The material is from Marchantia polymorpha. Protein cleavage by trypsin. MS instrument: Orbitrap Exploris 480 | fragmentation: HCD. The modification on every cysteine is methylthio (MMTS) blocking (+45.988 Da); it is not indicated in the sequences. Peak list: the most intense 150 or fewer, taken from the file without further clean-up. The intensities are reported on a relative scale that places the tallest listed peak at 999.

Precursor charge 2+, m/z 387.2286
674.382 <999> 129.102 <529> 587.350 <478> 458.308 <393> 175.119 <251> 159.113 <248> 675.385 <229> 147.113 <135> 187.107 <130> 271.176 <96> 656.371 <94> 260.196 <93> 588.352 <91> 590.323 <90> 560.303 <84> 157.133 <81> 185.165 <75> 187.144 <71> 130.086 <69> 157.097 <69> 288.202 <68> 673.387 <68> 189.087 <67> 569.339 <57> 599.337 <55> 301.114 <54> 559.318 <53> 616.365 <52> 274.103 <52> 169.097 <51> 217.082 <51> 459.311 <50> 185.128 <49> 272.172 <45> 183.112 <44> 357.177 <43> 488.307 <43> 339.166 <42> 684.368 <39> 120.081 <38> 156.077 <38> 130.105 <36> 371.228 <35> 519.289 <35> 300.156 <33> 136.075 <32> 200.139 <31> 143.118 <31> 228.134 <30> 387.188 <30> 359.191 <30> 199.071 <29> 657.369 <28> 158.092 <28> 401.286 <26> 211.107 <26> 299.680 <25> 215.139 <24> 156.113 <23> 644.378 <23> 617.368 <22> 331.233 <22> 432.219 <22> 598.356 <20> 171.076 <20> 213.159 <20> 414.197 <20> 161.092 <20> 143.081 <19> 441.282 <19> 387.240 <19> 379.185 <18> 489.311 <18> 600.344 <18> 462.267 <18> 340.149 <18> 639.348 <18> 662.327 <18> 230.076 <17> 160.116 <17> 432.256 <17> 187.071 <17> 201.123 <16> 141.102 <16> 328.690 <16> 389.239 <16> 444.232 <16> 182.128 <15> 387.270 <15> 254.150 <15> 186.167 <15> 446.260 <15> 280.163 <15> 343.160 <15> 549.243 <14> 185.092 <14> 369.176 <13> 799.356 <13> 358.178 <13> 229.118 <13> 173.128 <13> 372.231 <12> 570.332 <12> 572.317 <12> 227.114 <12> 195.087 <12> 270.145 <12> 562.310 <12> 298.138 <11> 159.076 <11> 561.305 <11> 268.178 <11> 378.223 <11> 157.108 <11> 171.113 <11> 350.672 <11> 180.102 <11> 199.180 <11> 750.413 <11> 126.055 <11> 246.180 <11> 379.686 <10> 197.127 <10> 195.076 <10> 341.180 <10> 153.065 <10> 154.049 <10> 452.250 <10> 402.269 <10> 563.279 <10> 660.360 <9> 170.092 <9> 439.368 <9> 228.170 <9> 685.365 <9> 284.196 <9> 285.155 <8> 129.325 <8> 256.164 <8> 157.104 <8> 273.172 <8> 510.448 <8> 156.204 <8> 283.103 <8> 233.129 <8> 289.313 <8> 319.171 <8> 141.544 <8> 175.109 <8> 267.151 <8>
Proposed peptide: VSEGIIR 0.99
Modified residues: none | Error: -2.1 ppm | Intensity explained: 54% | Bonds covered: 6 of 6 | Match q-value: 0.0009 | Protein's organism: Marchantia polymorpha
Annotated peaks: [(143.118, "internal GI-CO"), (157.108, "y1-H2O"), (158.092, "y1-NH3"), (159.076, "internal EG-CO"), (159.113, "a2"), (160.116, "a2 isotope"), (169.097, "b2-H2O"), (171.113, "internal GI"), (175.119, "y1"), (187.071, "internal EG"), (187.107, "b2"), (189.087, "internal SE-CO"), (199.071, "internal SE-H2O"), (217.082, "internal SE"), (271.176, "y2-NH3"), (274.103, "internal SEG"), (284.196, "internal GII"), (288.202, "y2"), (298.138, "b3-H2O"), (300.156, "internal EGI"), (328.690, "y6-H2O 2+"), (378.223, "prec-H2O 2+"), (387.188, "internal SEGI"), (401.286, "y3"), (441.282, "y4-NH3"), (458.308, "y4"), (459.311, "y4 isotope"), (569.339, "y5-H2O"), (587.350, "y5"), (588.352, "y5 isotope"), (599.337, "b6"), (600.344, "b6 isotope"), (656.371, "y6-H2O"), (657.369, "y6-H2O isotope"), (674.382, "y6"), (675.385, "y6 isotope")]